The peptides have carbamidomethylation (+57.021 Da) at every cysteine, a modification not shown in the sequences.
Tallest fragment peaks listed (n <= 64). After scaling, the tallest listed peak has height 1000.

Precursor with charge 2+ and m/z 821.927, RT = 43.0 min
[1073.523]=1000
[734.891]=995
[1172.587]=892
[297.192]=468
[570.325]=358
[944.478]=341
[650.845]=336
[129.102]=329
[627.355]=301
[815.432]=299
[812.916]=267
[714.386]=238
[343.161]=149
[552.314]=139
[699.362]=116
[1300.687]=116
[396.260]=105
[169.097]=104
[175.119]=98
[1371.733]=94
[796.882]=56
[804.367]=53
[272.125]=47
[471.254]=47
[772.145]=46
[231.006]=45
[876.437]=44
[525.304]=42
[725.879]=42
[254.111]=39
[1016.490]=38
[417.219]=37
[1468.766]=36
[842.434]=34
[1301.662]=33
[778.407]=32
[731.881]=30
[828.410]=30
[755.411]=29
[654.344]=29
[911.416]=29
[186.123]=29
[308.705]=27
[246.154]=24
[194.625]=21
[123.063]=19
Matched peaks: 175.12: y1 +R, 246.15: y2 +A, 417.22: y4 +GN, 627.36: y6 +PL, 714.39: y7 +S, 815.43: y8 +T, 944.48: y9 +E, 1073.52: y10 +E, 1172.59: y11 +V, 1300.69: y12 +K, 650.85: y12^2, 1371.73: y13 +A, 1468.77: y14 +P, 734.89: y14^2, 778.41: y15^2 +S, 272.13: b3 +SSP, 343.16: b4 +A, 471.25: b5 +K, 570.33: b6 +V, 699.36: b7 +E, 828.41: b8 +E, 1016.49: b10 +TS, 725.88: y14-18^2, 254.11: b3-18, 552.31: b6-18, 812.92: prec-18^2, 169.10: int PA, 297.19: int PAK, 396.26: int PAKV, 525.30: int PAKVE, 654.34: int PAKVEE
Hits:
  SSPAKVEETSPLGNAR (prob. 99%)
Mods: none | Molecular formula: C68H115N21O26 | Calculated mass: 1641.8322 Da | Cleavages seen: 13 of 15 | Neutral mass: 1641.839 Da | Stretches of unproven order: P11-L12, G13-N14

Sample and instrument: Taxonomy: Homo sapiens. Sample conditions: strain: HEK293T; material: cells. enzyme=trypsin. Fragmentation was done with HCD.